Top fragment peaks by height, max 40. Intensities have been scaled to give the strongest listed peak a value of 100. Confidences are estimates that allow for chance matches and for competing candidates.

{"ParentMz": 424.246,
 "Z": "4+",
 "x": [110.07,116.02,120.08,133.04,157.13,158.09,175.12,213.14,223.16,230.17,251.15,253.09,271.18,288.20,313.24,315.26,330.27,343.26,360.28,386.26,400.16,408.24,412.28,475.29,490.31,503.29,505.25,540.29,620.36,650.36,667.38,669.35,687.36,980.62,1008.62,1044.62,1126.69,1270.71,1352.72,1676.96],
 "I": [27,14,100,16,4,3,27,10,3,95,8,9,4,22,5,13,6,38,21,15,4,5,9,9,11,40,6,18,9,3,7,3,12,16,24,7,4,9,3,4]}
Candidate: [TMT6plex]-IC[Carbamidomethyl]FK[TMT6plex]FDHLR
P(correct): 99%
Calculated mass: 1692.9540 Da
Explained intensity: 75%
Protein: F-actin-capping protein subunit alpha-2 (CAPZA2, P47755)
Residues: 94-102
Measured neutral mass: 1692.955 Da
Identified fragments:
- 175.12: y1+
- 288.20: y2+
- 213.14: y3++
- 540.29: y4+
- 687.36: y5+
- 1044.62: y6+
- 343.26: b1+
- 503.29: b2+
- 650.36: b3+
- 158.09: y1-NH3+
- 271.18: y2-NH3+
- 408.24: y3-NH3+
- 669.35: y5-H2O+
- 315.26: a1+
- 475.29: a2+
- 223.16: internal HL-CO
- 251.15: internal HL
- 253.09: internal DH
- 400.16: internal FDH
- 620.36: internal K[TMT6plex]FD
- 110.07: imm H
- 120.08: imm F
- 133.04: imm C(cam)
- 230.17: tag ion

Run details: The sample derives from Homo sapiens. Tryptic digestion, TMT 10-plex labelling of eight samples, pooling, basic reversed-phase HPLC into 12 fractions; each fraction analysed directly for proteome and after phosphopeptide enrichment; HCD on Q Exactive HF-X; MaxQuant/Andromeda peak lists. Conditions of this sample: strain: iPSC line with NKX2-1 GFP and SFTPC tdTomato reporters; material: iPSC-derived alveolar epithelial type 2 cells; genotype: doxycycline-inducible KRAS G12D in AAVS1; extract: whole proteome; tmt mix: doxycycline vs vehicle. Digestion protease: trypsin. Instrument: Q Exactive HF-X. The software merged each recognised isotope cluster into one peak at charge 1.